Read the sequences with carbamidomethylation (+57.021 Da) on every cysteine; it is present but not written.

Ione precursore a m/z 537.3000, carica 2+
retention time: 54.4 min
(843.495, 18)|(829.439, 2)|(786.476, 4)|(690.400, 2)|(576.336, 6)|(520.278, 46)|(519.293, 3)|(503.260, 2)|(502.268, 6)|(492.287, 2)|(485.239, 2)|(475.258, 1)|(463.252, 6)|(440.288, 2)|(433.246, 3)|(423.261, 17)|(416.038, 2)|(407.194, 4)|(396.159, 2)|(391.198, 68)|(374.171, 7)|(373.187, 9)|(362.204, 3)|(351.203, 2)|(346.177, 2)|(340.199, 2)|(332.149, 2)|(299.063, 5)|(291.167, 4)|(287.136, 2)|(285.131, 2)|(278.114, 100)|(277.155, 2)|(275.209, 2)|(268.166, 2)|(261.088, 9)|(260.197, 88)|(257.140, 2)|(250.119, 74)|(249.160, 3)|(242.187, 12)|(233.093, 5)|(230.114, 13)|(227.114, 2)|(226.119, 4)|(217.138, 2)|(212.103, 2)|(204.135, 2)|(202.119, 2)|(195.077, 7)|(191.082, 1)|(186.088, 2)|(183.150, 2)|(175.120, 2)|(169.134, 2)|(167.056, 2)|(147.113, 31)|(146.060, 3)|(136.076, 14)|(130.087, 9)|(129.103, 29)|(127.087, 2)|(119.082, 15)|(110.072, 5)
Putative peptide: TQGPILTASGK selected as M+1
Assignment confidence: good
PTMs: none; Molecular formula: C46H81N13O16; Cleavages seen: 8 of 10; Species: Homo sapiens; Neutral mass: 1072.585 Da (M+1 peak); Order taken from the database: T1-Q2, P4-I5
Assignments:
  147.113 y1 +K
  204.135 y2 +G
  291.167 y3 +S
  362.204 y4 +A
  463.252 y5 +T
  576.336 y6 +L
  786.476 y8 +PI
  843.495 y9 +G
  230.114 b2 +TQ
  287.136 b3 +G
  129.103 y1-H2O
  130.087 y1-NH3
  212.103 b2-H2O
  202.119 a2

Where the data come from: Origin (species): Homo sapiens. Sample conditions: strain: HEK293T; material: cells; method: Q Exactive, data-dependent MS/MS. The proteins had been digested by trypsin. Tandem mass spectra were obtained by HCD.